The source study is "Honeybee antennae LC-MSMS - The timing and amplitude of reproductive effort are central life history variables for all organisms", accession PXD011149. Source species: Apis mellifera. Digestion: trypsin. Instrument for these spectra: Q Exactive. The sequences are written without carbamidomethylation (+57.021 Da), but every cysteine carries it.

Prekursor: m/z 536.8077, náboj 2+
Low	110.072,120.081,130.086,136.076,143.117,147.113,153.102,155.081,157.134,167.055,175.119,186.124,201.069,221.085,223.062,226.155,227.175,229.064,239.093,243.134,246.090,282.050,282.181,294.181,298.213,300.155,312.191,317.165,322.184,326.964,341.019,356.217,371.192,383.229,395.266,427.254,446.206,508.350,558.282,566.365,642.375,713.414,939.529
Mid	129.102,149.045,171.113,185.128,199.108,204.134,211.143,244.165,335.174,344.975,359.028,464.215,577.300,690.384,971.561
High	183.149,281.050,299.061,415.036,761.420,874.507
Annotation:
mz,ion
129.10,y1-H2O
130.09,y1-NH3
147.11,y1
171.11,a2
186.12,y2-H2O
199.11,b2
204.13,y2
282.18,internal-PIA
294.18,b3-H2O
298.21,internal-IAL
312.19,b3
317.17,y3-H2O
335.17,y3
356.22,internal-LLE
383.23,b4
395.27,internal-PIAL
427.25,internal-ALLE
446.21,y4-H2O
464.22,y4
508.35,internal-PIALL
577.30,y5
690.38,y6
761.42,y7
874.51,y8
971.56,y9
Potential peptides:
  TPIALLEMGK (99%)
Modified residues: none; Theoretical neutral mass: 1071.5998 Da; Mass error: +1.0 ppm; Backbone bonds with an ion: 9 of 9; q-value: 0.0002; Protein match: Nucleoplasmin-like protein isoform X1 (102655896, A0A7M7H195); Position in protein: 74-83; Order taken from the database: none